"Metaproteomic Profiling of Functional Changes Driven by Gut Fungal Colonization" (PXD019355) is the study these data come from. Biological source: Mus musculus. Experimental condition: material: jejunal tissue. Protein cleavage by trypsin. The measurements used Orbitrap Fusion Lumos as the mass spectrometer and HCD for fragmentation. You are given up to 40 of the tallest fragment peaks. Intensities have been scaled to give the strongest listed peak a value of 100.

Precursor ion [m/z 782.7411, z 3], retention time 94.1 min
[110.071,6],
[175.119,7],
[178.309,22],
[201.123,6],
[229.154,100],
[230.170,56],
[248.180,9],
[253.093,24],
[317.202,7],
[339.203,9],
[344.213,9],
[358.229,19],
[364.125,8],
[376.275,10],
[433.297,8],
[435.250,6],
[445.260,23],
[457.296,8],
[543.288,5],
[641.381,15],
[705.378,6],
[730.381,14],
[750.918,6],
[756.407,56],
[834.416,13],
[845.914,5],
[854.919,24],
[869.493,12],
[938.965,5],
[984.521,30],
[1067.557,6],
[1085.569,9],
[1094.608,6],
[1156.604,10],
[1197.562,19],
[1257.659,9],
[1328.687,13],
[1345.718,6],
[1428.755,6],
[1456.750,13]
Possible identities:
* (tmt)-QSPVDIDTATAQHDPALQPL (confidence 99%)
Mods: a TMT 6/10/11-plex tag on the N-terminus; Calculated mass: 2345.2066 Da; Backbone bonds with an ion: 14 of 19; Peptide ends: one end was not made by the enzyme
Assigned peaks: 110.071 -> imm. H, 229.154 -> y2, 230.170 -> tag ion, 253.093 -> int HD, 339.203 -> y3-H2O, 358.229 -> b1, 445.260 -> b2, 641.381 -> b4, 756.407 -> b5, 845.914 -> b14-H2O++, 854.919 -> b14++, 869.493 -> b6, 938.965 -> b16++, 984.521 -> b7, 1067.557 -> b8-H2O, 1085.569 -> b8, 1156.604 -> b9, 1257.659 -> b10, 1328.687 -> b11, 1428.755 -> a12, 1456.750 -> b12